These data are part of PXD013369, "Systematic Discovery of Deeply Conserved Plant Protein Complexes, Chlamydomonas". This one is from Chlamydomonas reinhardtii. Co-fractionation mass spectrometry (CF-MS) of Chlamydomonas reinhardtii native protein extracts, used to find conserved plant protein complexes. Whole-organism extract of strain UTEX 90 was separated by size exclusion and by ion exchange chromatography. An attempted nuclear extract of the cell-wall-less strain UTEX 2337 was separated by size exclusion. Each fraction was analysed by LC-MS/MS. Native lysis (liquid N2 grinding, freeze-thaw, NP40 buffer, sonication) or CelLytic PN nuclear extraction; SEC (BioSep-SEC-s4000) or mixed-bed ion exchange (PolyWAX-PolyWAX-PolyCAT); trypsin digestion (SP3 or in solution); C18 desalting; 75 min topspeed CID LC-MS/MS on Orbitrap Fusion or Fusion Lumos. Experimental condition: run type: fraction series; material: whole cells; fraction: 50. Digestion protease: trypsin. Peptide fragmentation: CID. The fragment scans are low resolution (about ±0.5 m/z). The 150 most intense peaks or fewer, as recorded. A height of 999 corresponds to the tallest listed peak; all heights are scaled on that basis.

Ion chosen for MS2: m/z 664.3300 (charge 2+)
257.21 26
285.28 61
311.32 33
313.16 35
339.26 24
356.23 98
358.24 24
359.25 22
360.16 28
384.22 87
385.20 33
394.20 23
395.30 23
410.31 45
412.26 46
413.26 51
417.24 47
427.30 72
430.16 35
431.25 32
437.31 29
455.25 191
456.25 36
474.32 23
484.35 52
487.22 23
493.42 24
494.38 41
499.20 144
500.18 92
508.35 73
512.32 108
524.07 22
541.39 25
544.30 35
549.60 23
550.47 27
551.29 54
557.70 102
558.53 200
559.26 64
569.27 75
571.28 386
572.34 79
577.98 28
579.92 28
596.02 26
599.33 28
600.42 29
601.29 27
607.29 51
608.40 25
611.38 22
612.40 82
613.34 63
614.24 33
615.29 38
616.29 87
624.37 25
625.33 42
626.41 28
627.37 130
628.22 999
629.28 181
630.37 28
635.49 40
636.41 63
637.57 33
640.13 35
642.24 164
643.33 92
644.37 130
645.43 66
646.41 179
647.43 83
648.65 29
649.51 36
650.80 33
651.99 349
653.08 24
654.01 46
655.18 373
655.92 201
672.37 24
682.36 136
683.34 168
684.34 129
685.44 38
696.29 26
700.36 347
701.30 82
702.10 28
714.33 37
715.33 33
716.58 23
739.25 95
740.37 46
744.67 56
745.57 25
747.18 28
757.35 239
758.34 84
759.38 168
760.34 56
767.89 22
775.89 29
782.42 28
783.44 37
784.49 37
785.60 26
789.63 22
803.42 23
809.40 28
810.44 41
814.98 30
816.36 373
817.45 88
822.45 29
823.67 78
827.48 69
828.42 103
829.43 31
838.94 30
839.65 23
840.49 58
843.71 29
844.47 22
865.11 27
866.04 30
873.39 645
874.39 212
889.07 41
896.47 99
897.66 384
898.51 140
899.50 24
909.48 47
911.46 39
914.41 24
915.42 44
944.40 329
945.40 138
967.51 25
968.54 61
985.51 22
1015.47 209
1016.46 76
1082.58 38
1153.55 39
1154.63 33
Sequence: GGVVAAGGMGPGGNAR (99%)
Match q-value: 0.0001 | Protein match: Uncharacterized protein (CHLRE_12g505650v5, A0A2K3D2Y6) | Taxon: Chlamydomonas reinhardtii | Observed mass: 1326.645 Da | Order not fixed by the main ion series: G1-V3
Peak labels: 313.16: b4; 356.23: a5; 360.16: y3; 384.22: b5; 417.24: y4; 427.30: a6; 455.25: b6; 474.32: y5; 512.32: b7; 551.29: b8-H2O; 557.70: y13++; 569.27: b8; 571.28: y6; 572.34: y6 iso1; 628.22: y7; 629.28: y7 iso1; 655.18: parent-H2O++; 682.36: b9-H2O; 700.36: b9; 701.30: b9 iso1; 739.25: b10-H2O; 740.37: b10-H2O iso1; 757.35: b10; 758.34: b10 iso1; 759.38: y8; 760.34: y8 iso1; 816.36: y9; 817.45: y9 iso1; 873.39: y10; 874.39: y10 iso1; 911.46: b12; 944.40: y11; 945.40: y11 iso1; 968.54: b13; 1015.47: y12; 1016.46: y12 iso1; 1082.58: b14; 1153.55: b15; 1154.63: b15 iso1